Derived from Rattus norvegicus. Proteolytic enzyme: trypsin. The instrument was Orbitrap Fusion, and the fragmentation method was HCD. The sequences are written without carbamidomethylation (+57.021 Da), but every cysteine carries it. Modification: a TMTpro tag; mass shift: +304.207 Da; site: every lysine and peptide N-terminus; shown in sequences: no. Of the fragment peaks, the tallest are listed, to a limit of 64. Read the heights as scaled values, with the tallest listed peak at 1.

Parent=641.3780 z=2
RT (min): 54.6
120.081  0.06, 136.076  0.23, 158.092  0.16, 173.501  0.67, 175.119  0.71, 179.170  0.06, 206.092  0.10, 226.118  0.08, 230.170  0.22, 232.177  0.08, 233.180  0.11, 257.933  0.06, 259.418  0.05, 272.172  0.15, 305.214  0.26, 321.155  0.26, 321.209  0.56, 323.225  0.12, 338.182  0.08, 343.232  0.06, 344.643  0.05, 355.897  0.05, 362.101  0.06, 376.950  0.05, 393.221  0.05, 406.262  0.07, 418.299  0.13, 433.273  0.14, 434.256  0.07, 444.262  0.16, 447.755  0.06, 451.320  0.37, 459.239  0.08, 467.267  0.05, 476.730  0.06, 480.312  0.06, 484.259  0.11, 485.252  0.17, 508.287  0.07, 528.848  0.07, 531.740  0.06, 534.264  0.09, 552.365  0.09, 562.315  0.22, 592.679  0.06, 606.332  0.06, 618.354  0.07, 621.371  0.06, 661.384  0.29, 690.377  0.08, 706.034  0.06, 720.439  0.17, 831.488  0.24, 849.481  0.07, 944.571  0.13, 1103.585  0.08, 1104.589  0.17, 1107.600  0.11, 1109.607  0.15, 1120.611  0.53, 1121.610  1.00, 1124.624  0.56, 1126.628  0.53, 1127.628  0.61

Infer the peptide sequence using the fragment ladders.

In neutral form, the 2+ precursor at m/z 641.3780 has a mass of 1280.741 Da.

y ions: C-terminus first, starting mass water plus a proton (19.018):
y1 175.119: +156.101 = R
y2 338.182: +163.063 = Y
y4 508.287: +170.105 = a gap that may be A + V, or G + L/I (this step gives no order)
y5 621.371: +113.084 = L/I
y6 720.439: +99.068 = V
y7 849.481: +129.042 = E
Beyond the last y ion, up to the whole peptide (MH+): 432.27 = Q with the terminal +304.21

b series, N-terminal end first, starting from the mass of a proton (1.007):
b1 433.273: +432.266 = Q with the terminal +304.21
b2 562.315: +129.042 = E
b3 661.384: +99.069 = V
b5 831.488: +170.104 = a gap that may be A + V, or G + L/I (this step gives no order)
b6 944.571: +113.083 = L/I
The gap from the last b ion to the whole peptide (MH+, less water) is 319.17, which corresponds to a gap that may be R + Y (this step gives no order)

Between the cleavages of b 831.488 and y 508.287, by the precursor mass: 57.02 = G

The assignment is QEVLGLYR, and calculation gives its mass as 1280.741 Da. These steps cannot tell L from I.

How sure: firm, 99%
Fragment ions:
175.119,y1
661.384,b3
321.155,y2-17
305.214,cleaved tag
831.488,b5
136.076,Y immonium
562.315,b2
720.439,y6
158.092,y1-17
433.273,b1
944.571,b6
338.182,y2
849.481,y7
508.287,y4
621.371,y5